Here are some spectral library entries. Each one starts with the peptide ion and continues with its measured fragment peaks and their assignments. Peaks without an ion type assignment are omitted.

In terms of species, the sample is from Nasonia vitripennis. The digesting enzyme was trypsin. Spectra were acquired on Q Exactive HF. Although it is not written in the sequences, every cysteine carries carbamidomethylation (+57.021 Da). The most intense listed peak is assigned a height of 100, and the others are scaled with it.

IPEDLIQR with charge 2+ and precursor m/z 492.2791
	86.097:100 = imm. L/I
	435.737:47 = y7²⁺
	70.066:26 = imm. P
	175.119:24 = y1
	644.373:11 = y5
	773.415:9 = y6
	870.467:7 = y7
	84.045:7 = imm. E-H2O
	101.071:6 = imm. Q
	102.055:5 = imm. E
	183.149:4 = a2
	529.343:4 = y4
	211.144:4 = b2
	88.040:3 = imm. D
	416.258:3 = y3
	303.178:3 = y2
	112.087:3 = imm. R-NH3
Confidence: very strong, 99%

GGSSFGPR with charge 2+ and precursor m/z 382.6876
	175.119:100 = y1
	329.193:94 = y3
	476.262:82 = y4
	120.081:63 = imm. F
	70.066:37 = imm. P
	563.291:30 = y5
	60.045:27 = imm. S
	316.660:23 = y6-H2O²⁺
	87.056:22 = a2
	115.050:21 = b2
	272.172:18 = y2
	374.171:17 = precursor-NH3²⁺
	158.092:16 = y1-NH3
	202.081:14 = b3
	271.104:13 = b4-H2O
Confidence: very strong, 99%

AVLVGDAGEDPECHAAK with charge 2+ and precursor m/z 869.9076
	812.370:100 = y7
	284.196:88 = b3
	1356.547:73 = y13
	171.112:59 = b2
	1113.458:46 = y10
	1184.497:30 = y11
	129.102:29 = y1-H2O
	927.404:20 = y8
	1455.611:19 = y14
	1299.519:18 = y12
	143.118:17 = a2
	784.847:14 = y15²⁺
	185.164:14 = int(VL-CO)
	586.273:12 = y5
	1056.428:11 = y9
	383.259:11 = b4
	213.159:7 = int(VL)
	355.268:6 = a4
	728.306:6 = y14²⁺
	426.246:6 = y4
	147.113:6 = y1
	385.205:5 = int(LVGD)
	794.357:5 = y7-H2O
	592.747:5 = y11²⁺
	289.186:5 = y3
	666.260:4 = int(PECHAA)
	130.086:4 = y1-NH3
	678.772:4 = y13²⁺
	555.307:4 = b6
Confidence: very strong, 99%